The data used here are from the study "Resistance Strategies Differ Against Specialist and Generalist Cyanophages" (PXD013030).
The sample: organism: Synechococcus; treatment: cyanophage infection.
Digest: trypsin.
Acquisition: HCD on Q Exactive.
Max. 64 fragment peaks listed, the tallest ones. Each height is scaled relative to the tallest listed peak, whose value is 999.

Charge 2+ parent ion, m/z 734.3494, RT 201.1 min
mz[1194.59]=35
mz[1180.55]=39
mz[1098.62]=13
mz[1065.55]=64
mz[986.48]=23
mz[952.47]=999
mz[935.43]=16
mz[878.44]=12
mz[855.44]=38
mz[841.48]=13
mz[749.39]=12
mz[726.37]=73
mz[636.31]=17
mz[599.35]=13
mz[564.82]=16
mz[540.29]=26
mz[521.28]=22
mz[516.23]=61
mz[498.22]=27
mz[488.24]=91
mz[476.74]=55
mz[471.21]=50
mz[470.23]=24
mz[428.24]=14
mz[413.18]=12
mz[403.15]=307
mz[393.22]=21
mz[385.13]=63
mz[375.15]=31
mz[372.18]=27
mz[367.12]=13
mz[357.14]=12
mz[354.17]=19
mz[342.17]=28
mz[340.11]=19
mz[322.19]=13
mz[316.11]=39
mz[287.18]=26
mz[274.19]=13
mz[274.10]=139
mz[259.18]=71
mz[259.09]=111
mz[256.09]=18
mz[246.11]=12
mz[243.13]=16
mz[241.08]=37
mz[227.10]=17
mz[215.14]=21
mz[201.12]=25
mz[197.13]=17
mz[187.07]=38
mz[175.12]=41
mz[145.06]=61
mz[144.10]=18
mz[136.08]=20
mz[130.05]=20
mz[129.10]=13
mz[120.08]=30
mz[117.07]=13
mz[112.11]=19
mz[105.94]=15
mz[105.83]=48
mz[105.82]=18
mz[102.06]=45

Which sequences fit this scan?
SGEEIPEWFAFR (0.99)

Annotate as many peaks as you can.
175.12 [y1], 322.19 [y2], 393.22 [y3], 540.29 [y4], 726.37 [y5], 952.47 [y7], 476.74 [y7++], 1065.55 [y8], 1194.59 [y9], 145.06 [b2], 274.10 [b3], 403.15 [b4], 516.23 [b5], 935.43 [y7-NH3], 256.09 [b3-H2O], 385.13 [b4-H2O], 498.22 [b5-H2O], 117.07 [a2], 246.11 [a3], 375.15 [a4], 488.24 [a5], 187.07 [int(GE)], 215.14 [int(EI-CO)], 227.10 [int(PE)], 241.08 [int(EE-H2O)], 243.13 [int(EI)], 259.09 [int(EE)], 316.11 [int(GEE)], 354.17 [int(EEI-H2O)], 372.18 [int(EEI)], 413.18 [int(PEW)], 102.06 [immonium E], 120.08 [immonium F]

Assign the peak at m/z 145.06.
The signal at m/z 145.06 corresponds to b2, namely the first 2 residues (SG), charge 1+.

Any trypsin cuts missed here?
No.

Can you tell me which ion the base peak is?
At m/z 952.47: y7, corresponding to the last 7 residues (PEWFAFR), charge 1+.